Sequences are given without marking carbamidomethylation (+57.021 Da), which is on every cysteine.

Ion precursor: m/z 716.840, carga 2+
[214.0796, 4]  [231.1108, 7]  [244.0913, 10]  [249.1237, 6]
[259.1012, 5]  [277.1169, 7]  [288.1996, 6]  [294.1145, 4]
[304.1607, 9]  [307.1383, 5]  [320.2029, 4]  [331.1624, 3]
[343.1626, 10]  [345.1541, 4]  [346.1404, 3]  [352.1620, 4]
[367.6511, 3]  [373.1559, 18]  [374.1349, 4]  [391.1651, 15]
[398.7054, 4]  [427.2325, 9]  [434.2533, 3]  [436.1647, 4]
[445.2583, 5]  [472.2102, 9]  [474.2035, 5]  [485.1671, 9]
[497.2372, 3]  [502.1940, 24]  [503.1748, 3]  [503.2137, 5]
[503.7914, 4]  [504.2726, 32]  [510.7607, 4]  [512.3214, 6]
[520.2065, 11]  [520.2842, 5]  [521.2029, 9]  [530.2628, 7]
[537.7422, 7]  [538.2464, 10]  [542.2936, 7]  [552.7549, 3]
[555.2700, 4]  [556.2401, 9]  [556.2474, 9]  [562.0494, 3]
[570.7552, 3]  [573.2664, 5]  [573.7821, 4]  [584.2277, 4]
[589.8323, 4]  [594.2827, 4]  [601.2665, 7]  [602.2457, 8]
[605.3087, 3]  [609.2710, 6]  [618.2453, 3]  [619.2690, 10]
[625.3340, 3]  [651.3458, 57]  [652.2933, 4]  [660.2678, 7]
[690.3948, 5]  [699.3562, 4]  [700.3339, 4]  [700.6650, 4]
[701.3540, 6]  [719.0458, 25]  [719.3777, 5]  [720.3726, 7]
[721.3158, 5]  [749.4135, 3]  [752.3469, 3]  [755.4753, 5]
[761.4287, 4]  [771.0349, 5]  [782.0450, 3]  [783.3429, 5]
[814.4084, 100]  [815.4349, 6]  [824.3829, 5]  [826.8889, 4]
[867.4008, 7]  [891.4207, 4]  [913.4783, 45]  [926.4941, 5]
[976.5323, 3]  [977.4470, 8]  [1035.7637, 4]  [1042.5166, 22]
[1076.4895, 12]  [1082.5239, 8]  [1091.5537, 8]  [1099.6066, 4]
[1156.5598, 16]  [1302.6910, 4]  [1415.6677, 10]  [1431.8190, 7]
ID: EFNEVYFTDLR (confidence 99%)
PTMs: none; Calculated monoisotopic mass: 1431.6670 Da; Intensity explained: 49%; Backbone bonds with an ion: 7 of 10; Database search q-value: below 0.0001; From protein: Acyl-CoA dehydrogenase (CCNA_02563, A0A0H3C9E8); Location: 213-223; Organism: Caulobacter vibrioides
Annotated peaks: 814.4084 is y6, 651.3458 is y5, 913.4783 is y7, 504.2726 is y4, 502.1940 is b4-H2O, 1042.5166 is y8, 373.1559 is b3-H2O, 1156.5598 is y9, 391.1651 is b3, 520.2065 is b4, 244.0913 is internal NE, 343.1626 is internal NEV, 619.2690 is b5, 602.2457 is b5-NH3, 277.1169 is b2, 601.2665 is b5-H2O, 249.1237 is a2, 288.1996 is y2, 374.1349 is b3-NH3, 398.7054 is y6-H2O++, 503.1748 is b4-NH3

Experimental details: The sample was sourced from Caulobacter vibrioides NA1000. Experimental condition: strain: NA1000; material: whole cells. The digest was prepared with trypsin. MS instrument: timsTOF Pro.